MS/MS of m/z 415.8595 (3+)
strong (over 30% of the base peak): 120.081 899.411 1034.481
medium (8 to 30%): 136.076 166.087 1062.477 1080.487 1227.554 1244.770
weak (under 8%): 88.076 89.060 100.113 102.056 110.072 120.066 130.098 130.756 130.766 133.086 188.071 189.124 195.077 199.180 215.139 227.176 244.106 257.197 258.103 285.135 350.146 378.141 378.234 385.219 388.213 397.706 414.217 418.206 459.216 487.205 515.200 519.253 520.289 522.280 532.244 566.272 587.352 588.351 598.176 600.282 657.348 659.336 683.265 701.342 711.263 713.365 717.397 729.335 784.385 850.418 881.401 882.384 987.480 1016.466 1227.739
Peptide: EEHHLRDYF
How sure: firm
Calculated monoisotopic mass: 1244.5574 Da | Precursor error: -0.6 ppm | Explained intensity: 63% | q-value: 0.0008 | Neutral mass: 1244.557 Da | Residues the ladder does not order: R6-D7
Ions assigned:
m/z 102.056: a1
m/z 110.072: H immonium
m/z 120.081: F immonium
m/z 136.076: Y immonium
m/z 166.087: y1
m/z 258.103: b4-18^2
m/z 378.141: b3-18
m/z 385.219: int LRD
m/z 388.213: int HHL
m/z 459.216: b7^2
m/z 515.200: b4-18
m/z 522.280: int HLRD
m/z 600.282: y4
m/z 713.365: y5
m/z 784.385: b6-18
m/z 850.418: y6
m/z 899.411: b7-18
m/z 987.480: y7
m/z 1062.477: b8-18
m/z 1080.487: b8

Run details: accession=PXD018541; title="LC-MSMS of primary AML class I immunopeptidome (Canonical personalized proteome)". Sample organism: Homo sapiens. Sample details: material: xenograft tumor from NSG mouse; clinical group: acute myeloid leukemia; extract: MHC class I peptides. Prep note: protease digestion skipped. Which instrument? Q Exactive HF.